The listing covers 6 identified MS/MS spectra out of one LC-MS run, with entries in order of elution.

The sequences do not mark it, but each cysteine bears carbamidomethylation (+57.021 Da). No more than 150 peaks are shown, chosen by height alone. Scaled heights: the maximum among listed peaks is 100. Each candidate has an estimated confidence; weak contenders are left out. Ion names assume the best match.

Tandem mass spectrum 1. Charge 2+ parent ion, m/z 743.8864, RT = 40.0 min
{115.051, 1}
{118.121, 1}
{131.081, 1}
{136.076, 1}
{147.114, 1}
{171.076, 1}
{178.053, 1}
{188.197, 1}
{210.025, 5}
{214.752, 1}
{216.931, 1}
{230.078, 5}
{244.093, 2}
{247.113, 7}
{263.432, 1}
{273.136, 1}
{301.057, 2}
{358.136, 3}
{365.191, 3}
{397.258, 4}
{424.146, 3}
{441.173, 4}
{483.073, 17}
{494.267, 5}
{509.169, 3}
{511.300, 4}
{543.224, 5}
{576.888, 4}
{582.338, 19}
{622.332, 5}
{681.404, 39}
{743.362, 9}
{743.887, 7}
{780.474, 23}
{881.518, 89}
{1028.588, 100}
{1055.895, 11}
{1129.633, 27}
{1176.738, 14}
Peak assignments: 1028.59 y9, 881.52 y8, 681.40 y6, 1129.63 y10, 780.47 y7, 582.34 y5, 743.89 parent^2+, 230.08 b3, 494.27 y4-NH3, 397.26 y3, 441.17 b5-H2O, 511.30 y4, 365.19 internal NHL, 358.14 b4, 244.09 internal DQ, 147.11 y1, 115.05 b2
Best match: GGDQTFTVVANHLK [firm, 99%]
Error: +0.4 ppm
Matched intensity: 78%
Species: Clavibacter nebraskensis

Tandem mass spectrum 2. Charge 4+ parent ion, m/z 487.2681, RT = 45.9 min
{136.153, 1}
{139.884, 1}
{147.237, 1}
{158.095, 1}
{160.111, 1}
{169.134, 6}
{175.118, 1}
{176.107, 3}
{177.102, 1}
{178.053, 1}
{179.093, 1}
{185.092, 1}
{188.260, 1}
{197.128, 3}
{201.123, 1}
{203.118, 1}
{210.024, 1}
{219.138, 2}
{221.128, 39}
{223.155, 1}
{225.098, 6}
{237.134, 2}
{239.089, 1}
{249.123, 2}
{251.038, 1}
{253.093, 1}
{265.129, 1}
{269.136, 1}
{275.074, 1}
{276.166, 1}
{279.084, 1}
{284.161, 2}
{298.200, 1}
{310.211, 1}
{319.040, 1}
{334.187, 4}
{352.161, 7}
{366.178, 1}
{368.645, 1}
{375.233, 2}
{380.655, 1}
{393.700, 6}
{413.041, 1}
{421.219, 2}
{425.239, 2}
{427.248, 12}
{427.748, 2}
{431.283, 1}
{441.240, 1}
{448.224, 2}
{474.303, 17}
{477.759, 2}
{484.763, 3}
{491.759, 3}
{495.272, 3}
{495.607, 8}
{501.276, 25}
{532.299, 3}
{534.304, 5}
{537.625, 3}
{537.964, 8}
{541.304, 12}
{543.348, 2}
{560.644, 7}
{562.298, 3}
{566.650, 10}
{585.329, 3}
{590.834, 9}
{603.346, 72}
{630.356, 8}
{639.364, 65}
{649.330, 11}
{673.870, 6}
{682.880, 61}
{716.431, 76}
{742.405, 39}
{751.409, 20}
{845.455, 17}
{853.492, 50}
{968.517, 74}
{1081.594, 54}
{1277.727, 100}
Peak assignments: 1277.73 y11, 716.43 y6, 968.52 y8, 603.35 y5, 639.36 y11^2+, 682.88 y12^2+, 1081.59 y9, 853.49 y7, 221.13 a2, 742.41 y13-H2O^2+, 501.28 y13^3+, 751.41 y13^2+, 474.30 y4, 541.30 y9^2+, 427.25 y7^2+, 566.65 y15^3+, 590.83 y10^2+, 630.36 y11-H2O^2+, 673.87 y12-H2O^2+, 225.10 internal HS, 169.13 internal PV-CO, 534.30 y14^3+, 334.19 internal PVH, 562.30 internal PVIDH, 197.13 internal PV, 532.30 y9-H2O^2+, 484.76 y8^2+, 421.22 internal PVHS, 237.13 internal VH, 427.75 y7^2+ isotope, 284.16 internal SPV, 249.12 b2, 375.23 y3, 425.24 y15^4+, 175.12 y1, 366.18 internal IDH, 158.10 y1-NH3, 276.17 y2, 310.21 internal PVI, 253.09 internal DH, 201.12 internal VT, 185.09 internal SP
Best match: TFPVHSPVIDHIEVVTR [firm, 99%]
Error: +0.6 ppm
Matched intensity: 88%
Species: Clavibacter nebraskensis

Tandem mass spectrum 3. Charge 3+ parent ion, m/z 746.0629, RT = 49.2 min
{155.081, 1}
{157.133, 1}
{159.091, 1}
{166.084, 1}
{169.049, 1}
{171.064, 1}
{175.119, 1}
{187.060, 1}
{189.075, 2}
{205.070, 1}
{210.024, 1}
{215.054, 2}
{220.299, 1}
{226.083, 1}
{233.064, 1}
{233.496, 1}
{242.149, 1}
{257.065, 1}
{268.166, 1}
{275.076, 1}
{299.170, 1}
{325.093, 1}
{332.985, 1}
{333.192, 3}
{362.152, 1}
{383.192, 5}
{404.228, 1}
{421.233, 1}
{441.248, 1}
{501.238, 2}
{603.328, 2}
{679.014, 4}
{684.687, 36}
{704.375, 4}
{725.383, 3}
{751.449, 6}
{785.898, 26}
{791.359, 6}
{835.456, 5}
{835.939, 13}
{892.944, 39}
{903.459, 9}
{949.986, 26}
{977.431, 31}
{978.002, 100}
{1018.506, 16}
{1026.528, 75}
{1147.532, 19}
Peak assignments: 978.00 y18^2+, 1026.53 y19^2+, 892.94 y16^2+, 684.69 y19^3+, 785.90 y14^2+, 1018.51 y9, 383.19 internal PGLD, 704.38 y6, 333.19 y2, 603.33 y5, 501.24 y9-NH3^2+, 157.13 a2, 155.08 internal PG, 404.23 y3, 159.09 immonium W, 268.17 internal IPG
Best match: AIPGLDVIRPADANETAQAWK [good, 90%]
Error: +0.9 ppm
Matched intensity: 69%
Species: Clavibacter nebraskensis

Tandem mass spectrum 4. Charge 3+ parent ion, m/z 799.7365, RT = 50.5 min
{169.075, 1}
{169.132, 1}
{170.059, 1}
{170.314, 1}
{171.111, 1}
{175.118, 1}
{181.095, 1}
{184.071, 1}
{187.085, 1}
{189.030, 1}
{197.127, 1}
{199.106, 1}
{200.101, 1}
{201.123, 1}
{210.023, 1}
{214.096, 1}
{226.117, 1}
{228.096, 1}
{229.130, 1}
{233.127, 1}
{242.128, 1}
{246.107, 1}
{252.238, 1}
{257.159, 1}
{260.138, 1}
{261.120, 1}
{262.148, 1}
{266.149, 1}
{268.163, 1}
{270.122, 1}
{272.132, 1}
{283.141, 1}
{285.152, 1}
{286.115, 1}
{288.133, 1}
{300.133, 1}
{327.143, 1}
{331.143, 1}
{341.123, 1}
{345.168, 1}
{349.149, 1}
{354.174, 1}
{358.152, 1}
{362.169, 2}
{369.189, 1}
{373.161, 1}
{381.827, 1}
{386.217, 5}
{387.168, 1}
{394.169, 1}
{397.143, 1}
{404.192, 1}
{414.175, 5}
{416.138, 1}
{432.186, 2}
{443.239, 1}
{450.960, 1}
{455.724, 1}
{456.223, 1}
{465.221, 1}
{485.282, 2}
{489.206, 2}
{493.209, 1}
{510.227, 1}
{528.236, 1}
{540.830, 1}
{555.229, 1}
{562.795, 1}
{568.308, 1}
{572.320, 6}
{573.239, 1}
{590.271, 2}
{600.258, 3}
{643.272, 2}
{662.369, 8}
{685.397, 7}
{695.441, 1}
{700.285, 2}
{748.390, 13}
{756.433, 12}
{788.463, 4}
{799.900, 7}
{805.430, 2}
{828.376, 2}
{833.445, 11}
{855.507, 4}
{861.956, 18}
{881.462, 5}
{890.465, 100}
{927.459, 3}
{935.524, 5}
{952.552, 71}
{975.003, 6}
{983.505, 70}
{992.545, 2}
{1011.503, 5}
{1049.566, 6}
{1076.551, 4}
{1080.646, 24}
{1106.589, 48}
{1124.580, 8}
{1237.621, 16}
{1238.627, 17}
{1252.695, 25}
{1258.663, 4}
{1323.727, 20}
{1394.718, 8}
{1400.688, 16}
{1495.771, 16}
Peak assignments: 890.47 y19^2+, 952.55 y9, 983.51 y20^2+, 1252.70 y12, 1080.65 y10, 1323.73 y13, 861.96 y18^2+, 1495.77 y15, 748.39 y15^2+, 756.43 y7, 833.45 y17^2+, 662.37 y13^2+, 685.40 y6, 386.22 y3, 414.18 b4-H2O, 881.46 y19-H2O^2+, 935.52 y9-NH3, 1076.55 y21^2+, 855.51 y8, 600.26 b5-H2O, 432.19 b4, 485.28 y4, 404.19 a4, 369.19 y3-NH3, 540.83 y10^2+, 260.14 internal TW-CO, 288.13 internal TW, 246.11 b3, 345.17 internal WW-CO, 270.12 internal TW-H2O, 373.16 internal WW, 171.11 internal GL, 268.16 internal PVA, 169.13 internal PV-CO, 175.12 y1, 358.15 internal WGGG, 228.10 b3-H2O, 197.13 internal PV, 272.13 y2-NH3, 201.12 internal LS, 285.15 internal GGGL
Best match: SGTWWGGGLGDAGDKPVALSVPNR [firm, 99%]
Error: +0.2 ppm
Matched intensity: 71%
Species: Clavibacter nebraskensis
Likely interfering peptide: TPYMGGGFGATALLSR, 2+, precursor 799.90. Ions: 199.11 b2, 262.15 y2, 362.17 b3, 493.21 b4, 788.46 y8, 992.55 y10, 1049.57 y11, 1106.59 y12, 1400.69 y14

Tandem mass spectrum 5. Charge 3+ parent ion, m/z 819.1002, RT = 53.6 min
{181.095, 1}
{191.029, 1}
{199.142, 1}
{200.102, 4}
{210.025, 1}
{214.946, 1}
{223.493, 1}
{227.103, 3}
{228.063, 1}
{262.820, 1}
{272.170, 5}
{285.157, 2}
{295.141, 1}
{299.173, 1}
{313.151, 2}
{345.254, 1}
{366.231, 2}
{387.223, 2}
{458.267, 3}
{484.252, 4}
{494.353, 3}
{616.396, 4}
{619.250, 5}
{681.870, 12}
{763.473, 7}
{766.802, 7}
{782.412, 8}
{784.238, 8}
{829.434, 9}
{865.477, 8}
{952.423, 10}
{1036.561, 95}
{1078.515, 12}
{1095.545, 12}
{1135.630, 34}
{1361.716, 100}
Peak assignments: 1361.72 y13, 1036.56 y10, 1135.63 y11, 782.41 b8, 763.47 y7, 616.40 y6, 200.10 b2, 484.25 b5, 227.10 internal PE, 313.15 internal NPT, 285.16 internal VNA, 345.25 y3, 295.14 internal NPT-H2O, 299.17 b3, 199.14 internal VV
Best match: AQVNAIANPTNPEVGESFLGTVVK [good, 90%]
Error: +1.4 ppm
Matched intensity: 72%
Species: Clavibacter nebraskensis

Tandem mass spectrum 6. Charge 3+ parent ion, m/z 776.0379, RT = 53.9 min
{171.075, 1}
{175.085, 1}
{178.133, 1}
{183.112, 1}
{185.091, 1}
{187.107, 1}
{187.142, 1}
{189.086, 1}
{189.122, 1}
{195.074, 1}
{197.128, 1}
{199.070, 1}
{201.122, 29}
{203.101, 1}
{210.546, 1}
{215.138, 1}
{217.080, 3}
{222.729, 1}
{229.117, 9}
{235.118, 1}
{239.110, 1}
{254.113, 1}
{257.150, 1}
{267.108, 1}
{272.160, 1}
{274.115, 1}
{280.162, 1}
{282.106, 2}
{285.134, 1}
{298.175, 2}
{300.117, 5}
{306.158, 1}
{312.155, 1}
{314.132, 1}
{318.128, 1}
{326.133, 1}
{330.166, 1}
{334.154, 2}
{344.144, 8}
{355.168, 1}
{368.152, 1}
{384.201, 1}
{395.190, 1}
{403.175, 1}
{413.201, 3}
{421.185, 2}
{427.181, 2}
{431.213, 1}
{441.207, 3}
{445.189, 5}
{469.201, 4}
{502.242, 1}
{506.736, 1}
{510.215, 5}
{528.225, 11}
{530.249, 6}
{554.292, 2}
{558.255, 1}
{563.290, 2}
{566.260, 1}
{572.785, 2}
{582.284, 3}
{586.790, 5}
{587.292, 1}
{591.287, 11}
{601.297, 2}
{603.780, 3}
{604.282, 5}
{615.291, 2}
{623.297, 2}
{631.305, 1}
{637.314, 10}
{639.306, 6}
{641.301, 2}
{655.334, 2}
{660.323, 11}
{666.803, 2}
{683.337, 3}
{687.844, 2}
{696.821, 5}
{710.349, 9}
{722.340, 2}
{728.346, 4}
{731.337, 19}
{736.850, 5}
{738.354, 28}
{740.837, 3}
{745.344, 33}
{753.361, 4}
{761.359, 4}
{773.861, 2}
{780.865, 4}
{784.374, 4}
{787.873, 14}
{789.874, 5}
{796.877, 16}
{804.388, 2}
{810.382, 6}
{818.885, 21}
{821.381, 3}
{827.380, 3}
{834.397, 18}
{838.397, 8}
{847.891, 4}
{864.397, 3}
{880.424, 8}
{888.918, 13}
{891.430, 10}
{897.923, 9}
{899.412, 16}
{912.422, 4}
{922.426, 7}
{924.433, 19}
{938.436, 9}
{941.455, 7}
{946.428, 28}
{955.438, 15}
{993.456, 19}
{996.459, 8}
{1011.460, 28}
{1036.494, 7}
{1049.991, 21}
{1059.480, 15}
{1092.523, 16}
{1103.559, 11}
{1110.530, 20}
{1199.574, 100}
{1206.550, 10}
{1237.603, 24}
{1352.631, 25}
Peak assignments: 1199.57 y11, 201.12 a2, 1352.63 b13, 834.40 y15^2+, 528.23 b5-H2O, 591.29 y5-H2O, 1206.55 b11-H2O, 229.12 b2, 344.14 b3, 941.46 y17^2+, 445.19 b4, 604.28 b11-H2O^2+ isotope, 300.12 internal DTT-H2O, 469.20 internal TTEH, 728.35 y6-H2O, 603.78 b11-H2O^2+, 641.30 b12^2+, 427.18 b4-H2O, 421.19 internal FWS, 384.20 internal VHF, 326.13 b3-H2O, 403.18 internal FWS-H2O, 318.13 internal DTT, 312.16 internal LDT-H2O, 368.15 internal TEH, 330.17 internal LDT, 431.21 internal LDTT, 189.12 y2
Best match: DLDTTITTEHPGAEVHFWSVA [good, 90%]
Error: +0.2 ppm
Matched intensity: 30%
Species: Clavibacter nebraskensis

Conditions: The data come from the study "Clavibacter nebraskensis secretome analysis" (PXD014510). The biological material was derived from Clavibacter nebraskensis NCPPB 2581. Sample details: material: bacterial secretome; strain: DOAB232 (weakly aggressive); medium: tomato xylem sap (non-host). Digest: trypsin. The data come from Q Exactive.